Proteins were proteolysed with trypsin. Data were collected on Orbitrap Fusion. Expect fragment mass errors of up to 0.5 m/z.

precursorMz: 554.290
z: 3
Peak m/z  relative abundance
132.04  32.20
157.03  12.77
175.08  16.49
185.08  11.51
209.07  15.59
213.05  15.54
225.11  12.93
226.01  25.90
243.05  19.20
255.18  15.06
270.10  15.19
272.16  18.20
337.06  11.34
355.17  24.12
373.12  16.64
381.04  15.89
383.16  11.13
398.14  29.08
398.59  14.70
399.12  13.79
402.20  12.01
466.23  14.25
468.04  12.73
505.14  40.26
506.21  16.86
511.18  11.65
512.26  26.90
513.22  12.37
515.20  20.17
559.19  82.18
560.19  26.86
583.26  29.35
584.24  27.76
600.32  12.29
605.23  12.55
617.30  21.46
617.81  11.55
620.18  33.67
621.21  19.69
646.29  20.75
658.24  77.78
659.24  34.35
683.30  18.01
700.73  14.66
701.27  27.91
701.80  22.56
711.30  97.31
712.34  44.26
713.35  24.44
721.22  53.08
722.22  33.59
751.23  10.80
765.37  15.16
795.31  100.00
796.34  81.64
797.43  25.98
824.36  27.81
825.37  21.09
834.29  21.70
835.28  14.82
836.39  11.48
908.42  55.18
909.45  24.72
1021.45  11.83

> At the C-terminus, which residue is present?
Arginine, written R.

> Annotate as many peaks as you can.
y1-H2O 157.03, y1 175.08, b2-H2O 225.11, b2-NH3 226.01, b2 243.05, y2 272.16, y3-H2O 355.17, y3 373.12, y6^2+ 398.14, y8^2+ 511.18, y4 559.19, y4 13C 560.19, y10^2+ 617.30, y11^2+ 646.29, y5 658.24, y5 13C 659.24, y6 795.31, y7 908.42, y7 13C 909.45, y8 1021.45

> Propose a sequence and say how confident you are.
NQQGPDIIHVWTPR
Confidence: 0.99
Other candidates: none close